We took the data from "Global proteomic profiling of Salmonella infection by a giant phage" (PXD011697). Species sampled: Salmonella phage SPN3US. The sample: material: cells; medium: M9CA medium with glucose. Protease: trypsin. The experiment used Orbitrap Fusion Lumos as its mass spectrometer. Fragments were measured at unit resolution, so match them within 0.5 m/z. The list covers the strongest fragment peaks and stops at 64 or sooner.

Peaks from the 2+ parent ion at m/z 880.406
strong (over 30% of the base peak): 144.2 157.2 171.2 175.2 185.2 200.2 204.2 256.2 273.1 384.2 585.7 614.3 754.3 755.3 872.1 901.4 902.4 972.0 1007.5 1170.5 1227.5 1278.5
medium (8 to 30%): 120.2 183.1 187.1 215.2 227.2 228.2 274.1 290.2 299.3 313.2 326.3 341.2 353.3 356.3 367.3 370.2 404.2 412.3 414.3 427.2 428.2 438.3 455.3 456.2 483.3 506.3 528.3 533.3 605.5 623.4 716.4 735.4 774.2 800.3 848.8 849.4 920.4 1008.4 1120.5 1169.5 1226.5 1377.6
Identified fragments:
754.3  y6
157.2  y1-H2O
585.7  y10^2+
175.2  y1
901.4  y7
528.3  y4
427.2  y3
1169.5  y10
1226.5  y11
290.2  y2
506.3  a5
187.1  a2
120.2  immonium F
215.2  b2
Peptide matches:
1. LTDGFGPGNFPETHDR (99%)
Modifications: none
Theoretical neutral mass: 1758.7962 Da
Intensity explained: 24%
Backbone bonds with an ion: 9 of 15
Protein: DNA-directed RNA polymerase (SPN3US_0034, G5DEC7)
Location: 668-683
Taxon: Salmonella phage
Precursor neutral mass: 1758.797 Da
Residues the ladder does not order: L1-T2, D3-F5, P7-N9, P11-E12